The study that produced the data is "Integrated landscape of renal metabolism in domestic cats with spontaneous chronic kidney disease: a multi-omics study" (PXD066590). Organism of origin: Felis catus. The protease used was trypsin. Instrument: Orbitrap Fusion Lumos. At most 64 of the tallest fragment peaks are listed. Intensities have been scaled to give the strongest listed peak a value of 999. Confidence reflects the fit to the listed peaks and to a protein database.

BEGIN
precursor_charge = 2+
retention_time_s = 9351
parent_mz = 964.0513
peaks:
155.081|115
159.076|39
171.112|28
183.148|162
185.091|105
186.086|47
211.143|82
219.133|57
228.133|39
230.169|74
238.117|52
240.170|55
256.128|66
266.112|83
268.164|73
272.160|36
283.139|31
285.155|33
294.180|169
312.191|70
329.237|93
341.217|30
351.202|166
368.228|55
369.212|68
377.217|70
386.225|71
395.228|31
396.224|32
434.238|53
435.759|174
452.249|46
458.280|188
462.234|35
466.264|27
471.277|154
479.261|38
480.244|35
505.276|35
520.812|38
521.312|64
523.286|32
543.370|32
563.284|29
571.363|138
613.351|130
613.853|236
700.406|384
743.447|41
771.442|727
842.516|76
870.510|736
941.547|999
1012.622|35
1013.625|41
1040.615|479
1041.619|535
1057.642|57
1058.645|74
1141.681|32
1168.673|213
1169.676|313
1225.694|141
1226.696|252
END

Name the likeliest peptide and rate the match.
(+229.16)-VEIEAVAVQGPLTTASL
Confidence: 99%

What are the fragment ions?
ion	m/z
internal GP	155.08
internal AS	159.08
internal AV	171.11
internal PL-CO	183.15
internal QG	186.09
internal PL	211.14
y2	219.13
internal VQ	228.13
intact tag	230.17
internal GPL	268.16
y3-H2O	272.16
internal QGP	283.14
internal VQG	285.16
internal PLT-H2O	294.18
internal PLT	312.19
b1	329.24
internal AVAV	341.22
internal GPLT	369.21
internal QGPL	396.22
b2	458.28
a3	543.37
b3	571.36
b4	700.41
a5	743.45
b5	771.44
a6	842.52
b6	870.51
b7	941.55
a8	1012.62
a8 13C	1013.63
b8	1040.62
b8 13C	1041.62
b9	1168.67
b10	1225.69

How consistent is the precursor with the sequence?
The deviation from the calculated m/z of 964.0511 is +0.2 ppm.

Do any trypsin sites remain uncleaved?
Missed cleavages: none.